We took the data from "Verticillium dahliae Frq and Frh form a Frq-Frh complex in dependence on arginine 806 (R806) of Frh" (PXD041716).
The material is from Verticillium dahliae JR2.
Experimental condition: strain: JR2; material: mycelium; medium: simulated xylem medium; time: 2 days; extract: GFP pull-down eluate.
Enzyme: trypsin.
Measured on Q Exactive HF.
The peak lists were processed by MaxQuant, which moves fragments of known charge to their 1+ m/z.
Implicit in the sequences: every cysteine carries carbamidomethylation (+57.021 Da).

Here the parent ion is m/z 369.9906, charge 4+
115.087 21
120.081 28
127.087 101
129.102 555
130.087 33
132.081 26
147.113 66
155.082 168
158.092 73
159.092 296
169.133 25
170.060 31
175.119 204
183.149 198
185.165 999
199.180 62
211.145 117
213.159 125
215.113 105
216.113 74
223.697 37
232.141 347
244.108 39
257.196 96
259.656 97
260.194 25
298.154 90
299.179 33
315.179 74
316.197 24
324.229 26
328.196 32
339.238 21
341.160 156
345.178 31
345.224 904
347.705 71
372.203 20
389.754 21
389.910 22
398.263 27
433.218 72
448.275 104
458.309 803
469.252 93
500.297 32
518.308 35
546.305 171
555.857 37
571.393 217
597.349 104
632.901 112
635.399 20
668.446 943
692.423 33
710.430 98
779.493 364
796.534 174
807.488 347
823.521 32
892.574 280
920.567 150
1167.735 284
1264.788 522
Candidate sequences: {"LVPGWKKPIIIGR": "99%"}
Monoisotopic mass: 1475.9340 Da
Precursor mass error: -0.5 ppm
Share of listed intensity explained: 71%
Backbone bonds with an ion: 10 of 12
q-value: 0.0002
From protein: Isocitrate dehydrogenase [NADP] (BJF96_g7104, A0A2J8E5U6)
Location: 178-190
Protein's organism: Verticillium dahliae
Peak annotations: 185.17 is a2, 668.45 is y6, 345.22 is y3, 458.31 is y4, 1264.79 is y11, 232.14 is y2, 159.09 is imm. W, 1167.74 is y10, 571.39 is y5, 175.12 is y1, 183.15 is int. PI-CO, 796.53 is y7, 155.08 is int. PG, 341.16 is int. PGW, 213.16 is b2, 211.15 is int. PI, 632.90 is y11^2, 215.11 is y2-NH3, 597.35 is int. PGWKK, 127.09 is int. PG-CO, 257.20 is int. KK, 469.25 is int. PGWK, 315.18 is int. WK, 216.11 is int. GW-CO, 158.09 is y1-NH3, 244.11 is int. GW, 555.86 is y9^2, 328.20 is y3-NH3, 500.30 is int. GWKK, 324.23 is int. PII, 339.24 is int. KPI, 372.20 is int. GWK